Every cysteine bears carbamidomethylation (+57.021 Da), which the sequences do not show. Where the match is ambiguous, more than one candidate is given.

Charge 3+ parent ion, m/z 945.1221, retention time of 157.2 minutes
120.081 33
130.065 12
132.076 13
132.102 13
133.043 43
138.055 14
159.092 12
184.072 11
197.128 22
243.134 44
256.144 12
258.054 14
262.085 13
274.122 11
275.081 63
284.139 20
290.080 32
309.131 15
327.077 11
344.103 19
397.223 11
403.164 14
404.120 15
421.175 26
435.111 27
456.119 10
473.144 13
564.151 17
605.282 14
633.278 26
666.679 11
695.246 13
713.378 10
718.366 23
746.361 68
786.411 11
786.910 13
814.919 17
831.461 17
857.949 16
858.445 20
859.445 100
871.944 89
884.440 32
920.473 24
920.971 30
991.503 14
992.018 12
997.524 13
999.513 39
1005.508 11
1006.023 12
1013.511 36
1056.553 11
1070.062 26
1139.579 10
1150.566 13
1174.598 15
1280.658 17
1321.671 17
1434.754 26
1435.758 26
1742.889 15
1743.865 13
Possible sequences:
#1 GFFGSHLLPFAFLHGNPWLCNCEI: 99%
Modifications: only the fixed ones
Formula: C134H185N33O32S2
Monoisotopic mass: 2832.3305 Da
Precursor error: +4.9 ppm
Explained intensity: 70%
Bond coverage: 14 of 23
Species: Homo sapiens
Cleavage: one end was not made by the enzyme
Stretches of unproven order: G1-H6, P9-A11, C20-N21, C22-E23
Ions assigned:
120.081 33 F immonium
130.065 12 none
132.076 13 none
132.102 13 y1+
133.043 43 C(cam) immonium
138.055 14 none
159.092 12 W immonium
184.072 11 none
197.128 22 none
243.134 44 y2-H2O+
256.144 12 internal PW-CO
258.054 14 none
262.085 13 internal CE-CO
274.122 11 internal LC
275.081 63 internal CN
284.139 20 internal PW
290.080 32 internal CE
309.131 15 internal HGN
327.077 11 none
344.103 19 none
397.223 11 internal PWL
403.164 14 y3-H2O+
404.120 15 internal NCE
421.175 26 y3+
435.111 27 internal CNC
456.119 10 none
473.144 13 none
564.151 17 internal CNCE
605.282 14 a6+
633.278 26 b6+
666.679 11 none
695.246 13 y5+
713.378 10 internal PFAFLH
718.366 23 a7+
746.361 68 b7+
786.411 11 b14++
786.910 13 b14++ 13C
814.919 17 b15++
831.461 17 none
857.949 16 none
858.445 20 none
859.445 100 b8+
871.944 89 b16++
884.440 32 none
920.473 24 b17++
920.971 30 b17++ 13C
991.503 14 none
992.018 12 none
997.524 13 none
999.513 39 none
1005.508 11 none
1006.023 12 none
1013.511 36 b18++
1056.553 11 none
1070.062 26 none
1139.579 10 none
1150.566 13 none
1174.598 15 b11+
1280.658 17 none
1321.671 17 b12+
1434.754 26 b13+
1435.758 26 b13+ 13C
1742.889 15 b16+
1743.865 13 none

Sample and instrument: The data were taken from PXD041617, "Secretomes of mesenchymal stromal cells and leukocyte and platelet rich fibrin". The sample analysed here came from Homo sapiens. enzyme=trypsin. These are HCD spectra acquired on LTQ Orbitrap Elite.